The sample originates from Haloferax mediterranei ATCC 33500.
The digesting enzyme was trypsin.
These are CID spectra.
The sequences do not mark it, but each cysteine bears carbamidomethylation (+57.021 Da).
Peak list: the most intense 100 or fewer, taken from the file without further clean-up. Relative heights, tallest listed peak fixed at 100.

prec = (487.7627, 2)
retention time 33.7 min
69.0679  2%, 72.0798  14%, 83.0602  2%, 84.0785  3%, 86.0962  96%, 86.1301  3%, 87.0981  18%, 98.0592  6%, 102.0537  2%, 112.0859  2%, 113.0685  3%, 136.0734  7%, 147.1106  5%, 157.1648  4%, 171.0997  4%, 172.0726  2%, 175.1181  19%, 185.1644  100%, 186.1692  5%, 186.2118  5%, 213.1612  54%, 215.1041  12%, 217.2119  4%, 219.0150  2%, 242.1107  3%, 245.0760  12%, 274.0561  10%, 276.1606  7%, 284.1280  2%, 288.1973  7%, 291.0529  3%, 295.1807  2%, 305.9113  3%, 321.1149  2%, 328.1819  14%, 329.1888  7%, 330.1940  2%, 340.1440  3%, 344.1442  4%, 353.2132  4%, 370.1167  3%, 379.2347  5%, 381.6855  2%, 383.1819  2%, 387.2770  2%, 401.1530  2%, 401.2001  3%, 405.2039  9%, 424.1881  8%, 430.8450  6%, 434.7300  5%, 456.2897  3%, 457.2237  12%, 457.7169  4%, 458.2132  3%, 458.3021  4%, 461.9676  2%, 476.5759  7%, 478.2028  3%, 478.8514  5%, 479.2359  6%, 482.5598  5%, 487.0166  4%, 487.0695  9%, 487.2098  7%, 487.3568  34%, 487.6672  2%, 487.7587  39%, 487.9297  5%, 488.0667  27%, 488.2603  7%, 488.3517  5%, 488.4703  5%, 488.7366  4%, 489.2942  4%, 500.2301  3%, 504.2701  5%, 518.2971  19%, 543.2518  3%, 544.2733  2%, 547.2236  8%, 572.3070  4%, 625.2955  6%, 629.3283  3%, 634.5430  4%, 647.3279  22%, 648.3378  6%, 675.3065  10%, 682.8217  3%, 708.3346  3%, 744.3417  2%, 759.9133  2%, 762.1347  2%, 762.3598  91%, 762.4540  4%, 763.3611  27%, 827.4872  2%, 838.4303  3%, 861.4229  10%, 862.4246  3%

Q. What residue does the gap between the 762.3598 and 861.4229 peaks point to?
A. The gap is 99.0631, which matches valine (V), residue mass 99.0684.

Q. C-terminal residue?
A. The residue is arginine (R).

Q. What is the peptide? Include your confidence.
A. IVDELETR, 0.95

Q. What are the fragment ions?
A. 72.08 immonium V, 86.10 immonium L/I, 87.10 immonium L/I isotope, 102.05 immonium E, 112.09 immonium R-NH3, 175.12 y1+, 185.16 a2+, 186.17 a2+ isotope, 213.16 b2+, 245.08 internal DE, 276.16 y2+, 328.18 b3+, 344.14 internal VDE, 381.69 y6++, 405.20 y3+, 457.22 b4+, 487.76 prec++, 488.26 prec++ isotope, 518.30 y4+, 629.33 y5-H2O+, 647.33 y5+, 744.34 y6-H2O+, 762.36 y6+, 763.36 y6+ isotope, 861.42 y7+, 862.42 y7+ isotope

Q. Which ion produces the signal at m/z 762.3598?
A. At m/z 762.3598 the ion is y6+, which denotes the last 6 residues (DELETR), charge 1+.

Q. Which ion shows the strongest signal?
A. At m/z 185.1644: a2+, corresponding to the first 2 residues (IV), charge 1+, minus CO.

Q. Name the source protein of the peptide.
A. Amidohydrolase (abgB, I3R4L9), residues 34 to 41; number of other genes with the same peptide: 1.